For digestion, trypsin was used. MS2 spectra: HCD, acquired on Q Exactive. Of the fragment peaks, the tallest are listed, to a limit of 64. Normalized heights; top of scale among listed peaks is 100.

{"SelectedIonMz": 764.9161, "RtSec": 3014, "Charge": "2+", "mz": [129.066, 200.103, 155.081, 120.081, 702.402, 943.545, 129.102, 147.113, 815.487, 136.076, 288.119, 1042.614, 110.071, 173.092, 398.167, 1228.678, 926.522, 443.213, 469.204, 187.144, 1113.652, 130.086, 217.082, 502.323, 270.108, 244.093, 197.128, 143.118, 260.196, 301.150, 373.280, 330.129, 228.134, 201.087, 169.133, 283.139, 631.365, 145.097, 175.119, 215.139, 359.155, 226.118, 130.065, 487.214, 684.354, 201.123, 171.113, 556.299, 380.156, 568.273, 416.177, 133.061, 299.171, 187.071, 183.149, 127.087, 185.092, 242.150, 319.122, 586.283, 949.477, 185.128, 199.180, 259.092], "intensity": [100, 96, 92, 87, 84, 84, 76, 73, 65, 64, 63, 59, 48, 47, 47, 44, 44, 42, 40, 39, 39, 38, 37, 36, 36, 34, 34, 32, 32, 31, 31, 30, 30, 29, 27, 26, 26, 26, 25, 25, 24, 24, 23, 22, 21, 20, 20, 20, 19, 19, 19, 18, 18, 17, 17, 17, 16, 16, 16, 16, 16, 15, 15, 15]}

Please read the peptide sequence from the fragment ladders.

Precursor neutral mass is 1527.818 Da (m/z 764.9161, charge state 2+).

The y series goes from the C-terminus, and its starting value is water plus a proton (19.018):
y1 147.113: +128.095 = K
y2 260.196: +113.083 = L/I
y3 373.280: +113.084 = L/I
y4 502.323: +129.043 = E
y5 631.365: +129.042 = E
y6 702.402: +71.037 = A
y7 815.487: +113.085 = L/I
y8 943.545: +128.058 = Q
y9 1042.614: +99.069 = V
y10 1113.652: +71.038 = A
y11 1228.678: +115.026 = a gap consistent with D
Taking the last y ion from MH+ leaves 300.15 = a gap (residues unknown)

From the N-terminus, the b series, with one proton (1.007) as its origin:
b(n) 129.066: +128.059 = possibly Q, or A + G (order not shown)
b(n) 200.103: +71.037 = A
b(n) 301.150: +101.047 = T
b(n) 416.177: +115.027 = a gap consistent with D
b(n) 487.214: +71.037 = A
b(n) 586.283: +99.069 = V

Putting the steps together: <gap 128.059>AT<gap 115.027>AVQLAEELLK. This is not a full sequence. Mass does not tell L from I, so L stands for either.

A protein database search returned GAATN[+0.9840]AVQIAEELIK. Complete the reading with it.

128.059 Da is GA, whose residues add up to 128.059.
115.027 Da is N[+0.9840], whose residues add up to 115.027.
Calculated mass 1527.814 Da; observed 1527.818 Da.

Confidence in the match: almost certain, 99%
Peak annotations:
b2: 129.066
y1-H2O: 129.102
y1-NH3: 130.086
internal AV-CO: 143.118
internal AT-CO: 145.097
y1: 147.113
internal AT-H2O: 155.081
internal AV: 171.113
internal AT: 173.092
internal IA: 185.128
internal N[+0.9840]A: 187.071
b3: 200.103
internal AE: 201.087
internal TN[+0.9840]: 217.082
internal VQ: 228.134
internal QI: 242.150
internal EE: 259.092
y2: 260.196
internal ATN[+0.9840]-H2O: 270.108
b4-H2O: 283.139
internal ATN[+0.9840]: 288.119
internal AVQ: 299.171
b4: 301.150
internal AEE: 330.129
internal AATN[+0.9840]: 359.155
y3: 373.280
b5-H2O: 398.167
b5: 416.177
internal IAEE: 443.213
b6-H2O: 469.204
b6: 487.214
y4: 502.323
b7-H2O: 568.273
b7: 586.283
y5: 631.365
y6: 702.402
y7: 815.487
y8-NH3: 926.522
y8: 943.545
y9: 1042.614
y10: 1113.652
y11: 1228.678